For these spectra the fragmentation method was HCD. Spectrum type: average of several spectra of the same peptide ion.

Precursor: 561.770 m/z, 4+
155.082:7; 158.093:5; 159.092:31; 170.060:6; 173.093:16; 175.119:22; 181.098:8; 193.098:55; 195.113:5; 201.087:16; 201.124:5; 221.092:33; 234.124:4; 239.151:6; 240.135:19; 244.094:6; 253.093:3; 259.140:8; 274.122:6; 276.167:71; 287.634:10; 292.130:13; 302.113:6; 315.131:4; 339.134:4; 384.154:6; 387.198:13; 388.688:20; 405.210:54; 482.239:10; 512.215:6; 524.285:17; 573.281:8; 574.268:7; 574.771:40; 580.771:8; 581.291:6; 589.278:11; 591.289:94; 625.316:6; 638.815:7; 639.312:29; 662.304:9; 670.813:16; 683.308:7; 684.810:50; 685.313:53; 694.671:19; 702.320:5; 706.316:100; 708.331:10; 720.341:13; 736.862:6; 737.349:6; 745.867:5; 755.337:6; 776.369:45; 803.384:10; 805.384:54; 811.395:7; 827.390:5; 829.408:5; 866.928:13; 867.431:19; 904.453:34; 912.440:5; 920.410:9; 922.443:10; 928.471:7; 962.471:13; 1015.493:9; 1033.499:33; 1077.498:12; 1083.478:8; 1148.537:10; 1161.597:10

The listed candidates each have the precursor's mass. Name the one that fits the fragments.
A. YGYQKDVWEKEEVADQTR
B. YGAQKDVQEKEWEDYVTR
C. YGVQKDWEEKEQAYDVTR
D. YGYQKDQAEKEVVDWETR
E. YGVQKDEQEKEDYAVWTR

YGYQKDQAEKEVVDWETR, choice D. The b and y ions that match come to 7 for A, 5 for B, 3 for C, 18 for D and 4 for E.

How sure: very high, 99%
Peak identities: y1-NH3 at 158.09 | immonium W at 159.09 | AE-CO internal at 173.09 | y1 at 175.12 | a2 at 193.10 | AE internal at 201.09 | b2 at 221.09 | DQ internal at 244.09 | y2-NH3 at 259.14 | DW-CO internal at 274.12 | y2 at 276.17 | y4-NH3(2+) at 287.63 | YQ internal at 292.13 | DW internal at 302.11 | DQA internal at 315.13 | b3 at 384.15 | y3-H2O at 387.20 | y3 at 405.21 | b4 at 512.22 | y4-H2O at 573.28 | y4-NH3 at 574.27 | y4 at 591.29 | b11-NH3(2+) at 662.30 | b11(2+) at 670.81 | y5 at 706.32 | b12(2+) at 720.34 | y12-NH3(2+) at 736.86 | b6 at 755.34 | y6 at 805.38 | b14(2+) at 827.39 | y14(2+) at 866.93 | y14(2+)+i at 867.43 | y7 at 904.45 | y15-NH3(2+) at 922.44 | y8-H2O at 1015.49 | y8 at 1033.50 | b9 at 1083.48 | y9 at 1161.60